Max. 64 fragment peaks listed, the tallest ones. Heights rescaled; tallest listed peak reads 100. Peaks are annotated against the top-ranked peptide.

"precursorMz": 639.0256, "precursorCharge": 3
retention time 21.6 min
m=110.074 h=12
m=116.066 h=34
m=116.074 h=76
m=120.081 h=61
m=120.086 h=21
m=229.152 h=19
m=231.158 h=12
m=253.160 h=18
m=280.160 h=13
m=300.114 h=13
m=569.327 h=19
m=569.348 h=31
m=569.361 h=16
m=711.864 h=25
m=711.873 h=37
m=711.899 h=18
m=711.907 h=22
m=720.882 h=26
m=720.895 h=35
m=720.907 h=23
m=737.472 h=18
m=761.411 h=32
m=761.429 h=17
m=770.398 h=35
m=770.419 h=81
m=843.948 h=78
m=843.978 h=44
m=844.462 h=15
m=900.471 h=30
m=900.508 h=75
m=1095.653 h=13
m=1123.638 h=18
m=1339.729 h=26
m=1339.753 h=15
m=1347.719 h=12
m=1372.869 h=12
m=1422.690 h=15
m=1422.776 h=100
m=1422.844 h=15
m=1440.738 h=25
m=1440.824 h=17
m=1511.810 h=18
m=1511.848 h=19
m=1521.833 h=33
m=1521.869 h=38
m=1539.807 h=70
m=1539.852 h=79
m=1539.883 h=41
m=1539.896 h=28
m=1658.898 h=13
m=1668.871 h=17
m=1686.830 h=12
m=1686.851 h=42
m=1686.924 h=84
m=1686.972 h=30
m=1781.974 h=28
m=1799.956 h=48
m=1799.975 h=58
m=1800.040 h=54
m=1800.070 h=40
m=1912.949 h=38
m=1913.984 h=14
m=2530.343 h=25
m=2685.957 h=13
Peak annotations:
1422.776 b14-H2O
1686.924 b16
770.419 b15^2
1539.852 b15
843.948 b16^2
900.508 b17^2
120.081 imm(F)
1799.975 b17
720.895 b14^2
1521.833 b15-H2O
569.348 b5
1781.974 b17-H2O
1339.729 b13
1511.848 a15
229.152 y2
711.899 b14-H2O^2
1123.638 b11
253.160 b2-NH3
1668.871 b16-H2O
761.429 b15-H2O^2
1095.653 a11
Best candidate: LRNGKPVTTGVSETVFLP (0.90)
Mass error: -1.3 ppm | Matched intensity: 44% | Order taken from the database: L1-K5, P6-V11, S12-E13

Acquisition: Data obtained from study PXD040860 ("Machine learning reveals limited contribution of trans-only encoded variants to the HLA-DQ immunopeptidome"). The sample is from Homo sapiens. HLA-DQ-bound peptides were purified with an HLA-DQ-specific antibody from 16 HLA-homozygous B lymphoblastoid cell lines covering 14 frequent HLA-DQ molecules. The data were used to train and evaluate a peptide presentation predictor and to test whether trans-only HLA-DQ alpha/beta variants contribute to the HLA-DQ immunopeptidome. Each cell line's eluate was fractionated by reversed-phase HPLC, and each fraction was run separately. Experimental condition: run type: fraction series; strain: IHW09052; material: HLA-homozygous B lymphoblastoid cells; medium: RPMI with 15% fetal bovine serum and sodium pyruvate; extract: HLA-DQ-bound peptides (SPVL3 antibody affinity eluate); fraction: RP-HPLC fraction 22. No protease was used to prepare these peptides. Mass spectrometer: TripleTOF 5600.